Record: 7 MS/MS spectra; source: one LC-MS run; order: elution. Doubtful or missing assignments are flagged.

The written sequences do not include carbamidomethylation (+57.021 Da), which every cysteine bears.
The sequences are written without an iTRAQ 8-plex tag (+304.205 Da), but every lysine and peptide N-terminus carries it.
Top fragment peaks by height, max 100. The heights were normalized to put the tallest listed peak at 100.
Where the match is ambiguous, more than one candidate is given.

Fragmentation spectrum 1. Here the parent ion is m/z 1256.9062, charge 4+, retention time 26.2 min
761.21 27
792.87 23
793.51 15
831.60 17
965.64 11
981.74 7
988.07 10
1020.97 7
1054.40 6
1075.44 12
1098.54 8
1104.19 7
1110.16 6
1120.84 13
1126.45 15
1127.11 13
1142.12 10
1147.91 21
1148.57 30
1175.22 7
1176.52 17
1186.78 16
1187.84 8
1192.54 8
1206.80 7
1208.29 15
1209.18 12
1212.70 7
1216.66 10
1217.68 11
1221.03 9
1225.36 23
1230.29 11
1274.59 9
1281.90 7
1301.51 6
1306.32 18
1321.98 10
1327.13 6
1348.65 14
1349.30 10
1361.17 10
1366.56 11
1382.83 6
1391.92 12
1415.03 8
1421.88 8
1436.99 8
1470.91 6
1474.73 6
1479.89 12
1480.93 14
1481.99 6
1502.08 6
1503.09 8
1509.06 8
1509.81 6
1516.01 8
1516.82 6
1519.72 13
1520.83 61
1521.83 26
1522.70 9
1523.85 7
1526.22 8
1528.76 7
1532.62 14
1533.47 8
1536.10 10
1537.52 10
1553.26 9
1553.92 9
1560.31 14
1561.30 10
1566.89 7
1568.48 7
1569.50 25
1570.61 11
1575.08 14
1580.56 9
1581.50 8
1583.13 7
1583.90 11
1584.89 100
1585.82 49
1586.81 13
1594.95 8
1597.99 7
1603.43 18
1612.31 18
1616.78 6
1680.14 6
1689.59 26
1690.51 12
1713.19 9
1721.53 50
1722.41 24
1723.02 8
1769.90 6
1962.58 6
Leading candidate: not identified

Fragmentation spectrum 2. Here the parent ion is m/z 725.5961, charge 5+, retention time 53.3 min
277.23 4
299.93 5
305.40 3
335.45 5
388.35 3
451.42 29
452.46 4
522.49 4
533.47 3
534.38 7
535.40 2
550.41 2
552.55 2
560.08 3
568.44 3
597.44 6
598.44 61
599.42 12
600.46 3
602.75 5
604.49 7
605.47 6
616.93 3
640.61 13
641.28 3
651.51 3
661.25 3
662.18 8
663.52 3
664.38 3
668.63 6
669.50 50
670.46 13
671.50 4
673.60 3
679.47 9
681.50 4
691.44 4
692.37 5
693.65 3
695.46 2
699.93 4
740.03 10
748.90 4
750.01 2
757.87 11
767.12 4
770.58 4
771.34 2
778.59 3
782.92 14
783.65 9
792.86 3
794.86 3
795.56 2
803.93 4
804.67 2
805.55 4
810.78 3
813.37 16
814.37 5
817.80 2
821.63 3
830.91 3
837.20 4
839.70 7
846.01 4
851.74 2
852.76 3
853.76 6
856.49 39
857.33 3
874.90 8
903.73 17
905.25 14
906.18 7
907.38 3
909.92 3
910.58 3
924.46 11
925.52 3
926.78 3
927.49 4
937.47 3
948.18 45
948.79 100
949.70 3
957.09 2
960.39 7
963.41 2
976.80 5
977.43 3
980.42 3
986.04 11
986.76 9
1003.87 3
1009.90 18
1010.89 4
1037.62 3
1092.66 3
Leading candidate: LDVEKELELQISMRQEM(+31.99)ELAM(+15.99)K
Assignment confidence: 30%
Competing matches: LDVEKELELQISM(+31.99)RQEMELAM(+15.99)K, probability 20%
Peak annotations, assuming the first: 598.44 -> y_2, 669.50 -> y_3, 948.18 -> b_18+++, 451.42 -> y_1, 1009.90 -> b_20+++, 903.73 -> b_10++, 905.25 -> b_17+++, 670.46 -> y_3 isotope, 599.42 -> y_2 isotope, 986.04 -> b_19+++, 452.46 -> y_1 isotope, 533.47 -> b_2

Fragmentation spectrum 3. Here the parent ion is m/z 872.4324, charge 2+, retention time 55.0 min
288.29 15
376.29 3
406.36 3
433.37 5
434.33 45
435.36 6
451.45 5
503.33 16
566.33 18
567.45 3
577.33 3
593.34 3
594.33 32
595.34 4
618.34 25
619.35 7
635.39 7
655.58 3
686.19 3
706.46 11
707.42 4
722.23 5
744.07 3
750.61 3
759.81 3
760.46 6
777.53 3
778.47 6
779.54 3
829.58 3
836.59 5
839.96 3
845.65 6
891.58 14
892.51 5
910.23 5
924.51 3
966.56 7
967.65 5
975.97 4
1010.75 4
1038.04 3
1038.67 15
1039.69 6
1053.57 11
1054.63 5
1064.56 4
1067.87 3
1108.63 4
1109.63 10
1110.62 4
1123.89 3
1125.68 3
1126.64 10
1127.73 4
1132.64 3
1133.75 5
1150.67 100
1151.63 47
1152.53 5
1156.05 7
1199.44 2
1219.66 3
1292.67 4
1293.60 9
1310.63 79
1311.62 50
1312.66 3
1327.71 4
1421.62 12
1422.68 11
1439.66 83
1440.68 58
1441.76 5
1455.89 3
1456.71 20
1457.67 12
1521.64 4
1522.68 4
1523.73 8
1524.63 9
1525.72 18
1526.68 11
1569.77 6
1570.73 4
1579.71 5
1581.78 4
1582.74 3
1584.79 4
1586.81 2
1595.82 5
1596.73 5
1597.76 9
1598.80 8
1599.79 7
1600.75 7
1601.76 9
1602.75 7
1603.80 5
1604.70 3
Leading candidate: ECPSIFAW(+31.99)EIR
Assignment confidence: 90%
Competing matches: none close
Modifications: dioxidation on W8
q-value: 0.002
From protein: Paired box protein Pax-6 (Pax6, P63016)
Peak annotations: 1150.67 -> y_9, 1310.63 -> y_10, 1311.62 -> y_10 isotope, 1151.63 -> y_9 isotope, 434.33 -> b_1, 594.33 -> b_2, 618.34 -> y_4-NH3, 1456.71 -> b_9, 566.33 -> a_2, 288.29 -> y_2, 1038.67 -> b_6, 891.58 -> b_5, 1457.67 -> b_9 isotope, 706.46 -> y_5, 1053.57 -> y_8, 1109.63 -> b_7, 1293.60 -> y_10-NH3, 966.56 -> y_7, 635.39 -> y_4, 619.35 -> y_4-NH3 isotope, 1569.77 -> b_10, 760.46 -> b_4-H2O, 778.47 -> b_4, 1039.69 -> b_6 isotope, 435.36 -> b_1 isotope, 967.65 -> y_7 isotope, 1054.63 -> y_8 isotope, 892.51 -> b_5 isotope, 1292.67 -> y_10-H2O, 1110.62 -> b_7 isotope, 595.34 -> b_2 isotope, 1570.73 -> b_10 isotope, 1327.71 -> b_8, 707.42 -> y_5 isotope, 779.54 -> b_4 isotope, 406.36 -> a_1, 1132.64 -> y_9-H2O

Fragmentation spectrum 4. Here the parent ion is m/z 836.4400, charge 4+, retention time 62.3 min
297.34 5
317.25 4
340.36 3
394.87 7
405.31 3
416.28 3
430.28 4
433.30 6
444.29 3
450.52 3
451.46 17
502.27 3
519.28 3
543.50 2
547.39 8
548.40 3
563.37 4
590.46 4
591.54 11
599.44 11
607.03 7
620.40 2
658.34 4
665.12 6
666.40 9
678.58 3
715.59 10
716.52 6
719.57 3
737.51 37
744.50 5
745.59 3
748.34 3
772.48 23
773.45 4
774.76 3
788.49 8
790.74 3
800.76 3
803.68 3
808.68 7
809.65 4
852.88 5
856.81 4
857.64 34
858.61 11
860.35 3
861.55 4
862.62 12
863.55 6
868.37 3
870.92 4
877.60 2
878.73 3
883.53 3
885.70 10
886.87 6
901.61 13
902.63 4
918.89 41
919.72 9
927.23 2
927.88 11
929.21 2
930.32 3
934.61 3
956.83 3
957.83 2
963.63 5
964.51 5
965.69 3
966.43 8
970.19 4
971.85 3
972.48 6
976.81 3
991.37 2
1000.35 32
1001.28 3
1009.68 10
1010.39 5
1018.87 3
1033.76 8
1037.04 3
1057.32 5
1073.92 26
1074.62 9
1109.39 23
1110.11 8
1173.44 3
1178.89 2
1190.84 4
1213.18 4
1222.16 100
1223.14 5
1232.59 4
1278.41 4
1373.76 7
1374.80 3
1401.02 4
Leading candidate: unknown

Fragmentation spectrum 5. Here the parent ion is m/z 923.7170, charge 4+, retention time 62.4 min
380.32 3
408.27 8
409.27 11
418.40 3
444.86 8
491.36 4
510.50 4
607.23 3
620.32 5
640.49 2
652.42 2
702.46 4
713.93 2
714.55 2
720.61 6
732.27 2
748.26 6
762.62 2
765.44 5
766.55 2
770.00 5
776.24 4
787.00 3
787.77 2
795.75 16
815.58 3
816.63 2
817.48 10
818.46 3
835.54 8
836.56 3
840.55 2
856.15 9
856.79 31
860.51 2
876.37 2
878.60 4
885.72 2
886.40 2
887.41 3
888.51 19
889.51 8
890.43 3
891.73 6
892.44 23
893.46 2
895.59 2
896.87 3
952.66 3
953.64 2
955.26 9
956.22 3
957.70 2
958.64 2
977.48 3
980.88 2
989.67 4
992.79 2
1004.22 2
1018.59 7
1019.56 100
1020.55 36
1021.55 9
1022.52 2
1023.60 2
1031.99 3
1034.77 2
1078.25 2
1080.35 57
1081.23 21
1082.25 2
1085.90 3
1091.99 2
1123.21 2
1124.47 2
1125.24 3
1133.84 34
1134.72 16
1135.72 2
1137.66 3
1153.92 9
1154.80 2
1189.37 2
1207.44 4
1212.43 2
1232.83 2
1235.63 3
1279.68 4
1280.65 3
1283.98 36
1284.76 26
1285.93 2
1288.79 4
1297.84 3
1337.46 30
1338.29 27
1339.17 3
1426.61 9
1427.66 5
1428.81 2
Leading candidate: GEEQSAIPYFPFIP(+15.99)DQPFRVEILCEHPR
Assignment confidence: 20%
Competing matches: GEEQSAIPYFPFIPDQP(+15.99)FRVEILCEHPR, probability 10%
Peak annotations, assuming the first: 1019.56 -> b_7, 1020.55 -> b_7 isotope, 1133.84 -> y_18++, 1337.46 -> y_21++, 888.51 -> b_6-H2O, 409.27 -> y_3, 817.48 -> b_5-H2O, 955.26 -> y_15++, 1426.61 -> b_10, 889.51 -> b_6-H2O isotope, 835.54 -> b_5, 748.26 -> b_4, 1427.66 -> b_10 isotope, 620.32 -> b_3, 1279.68 -> b_9, 491.36 -> b_2, 1288.79 -> y_20++, 836.56 -> b_5 isotope, 1280.65 -> b_9 isotope

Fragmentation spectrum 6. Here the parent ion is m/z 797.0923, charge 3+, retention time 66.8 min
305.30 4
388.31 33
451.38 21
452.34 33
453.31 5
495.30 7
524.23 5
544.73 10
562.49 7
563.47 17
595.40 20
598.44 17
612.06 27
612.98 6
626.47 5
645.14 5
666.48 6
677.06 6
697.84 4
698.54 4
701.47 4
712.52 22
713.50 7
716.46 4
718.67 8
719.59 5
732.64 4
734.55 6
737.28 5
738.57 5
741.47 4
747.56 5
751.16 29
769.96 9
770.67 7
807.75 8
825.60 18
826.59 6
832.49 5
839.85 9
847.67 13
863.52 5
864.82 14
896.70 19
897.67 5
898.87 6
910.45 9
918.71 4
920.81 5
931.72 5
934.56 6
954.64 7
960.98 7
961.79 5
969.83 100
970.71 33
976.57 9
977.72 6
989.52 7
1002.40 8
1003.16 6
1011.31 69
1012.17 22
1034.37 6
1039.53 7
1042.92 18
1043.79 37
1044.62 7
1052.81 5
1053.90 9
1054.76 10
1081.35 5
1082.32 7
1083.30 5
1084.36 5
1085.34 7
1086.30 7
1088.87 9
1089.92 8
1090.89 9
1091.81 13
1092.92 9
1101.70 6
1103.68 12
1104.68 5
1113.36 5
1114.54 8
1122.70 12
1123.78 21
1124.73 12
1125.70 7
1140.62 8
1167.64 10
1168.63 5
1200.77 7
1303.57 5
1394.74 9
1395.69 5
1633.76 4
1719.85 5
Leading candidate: none found

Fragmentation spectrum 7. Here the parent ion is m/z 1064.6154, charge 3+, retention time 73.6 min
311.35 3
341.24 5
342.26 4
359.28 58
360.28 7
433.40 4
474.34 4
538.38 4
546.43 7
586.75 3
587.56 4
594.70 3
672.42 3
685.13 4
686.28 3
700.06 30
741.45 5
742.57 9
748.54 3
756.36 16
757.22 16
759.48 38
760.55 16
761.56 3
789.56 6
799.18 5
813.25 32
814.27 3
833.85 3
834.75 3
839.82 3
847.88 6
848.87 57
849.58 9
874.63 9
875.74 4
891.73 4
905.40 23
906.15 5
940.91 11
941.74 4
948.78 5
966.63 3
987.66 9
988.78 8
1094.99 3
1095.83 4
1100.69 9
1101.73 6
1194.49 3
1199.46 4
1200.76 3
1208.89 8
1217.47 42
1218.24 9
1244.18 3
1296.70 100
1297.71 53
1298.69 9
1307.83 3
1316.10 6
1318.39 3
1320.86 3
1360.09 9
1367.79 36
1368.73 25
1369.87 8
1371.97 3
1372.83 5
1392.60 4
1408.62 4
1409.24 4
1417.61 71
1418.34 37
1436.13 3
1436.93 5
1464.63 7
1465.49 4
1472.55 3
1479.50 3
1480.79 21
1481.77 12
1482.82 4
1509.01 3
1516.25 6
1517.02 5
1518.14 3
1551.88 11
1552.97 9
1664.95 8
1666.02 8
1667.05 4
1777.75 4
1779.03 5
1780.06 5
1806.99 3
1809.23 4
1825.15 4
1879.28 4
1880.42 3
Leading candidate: not identified

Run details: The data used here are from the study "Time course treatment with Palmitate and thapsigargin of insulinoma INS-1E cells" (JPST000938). Organism(s): Rattus rattus. Recorded for this sample: material: INS-1E insulinoma cells; strain: INS-1E. The digest was prepared with trypsin. Fragmentation was carried out by CID, with LTQ Orbitrap Velos as the instrument. Fragment tolerance: 0.5 m/z.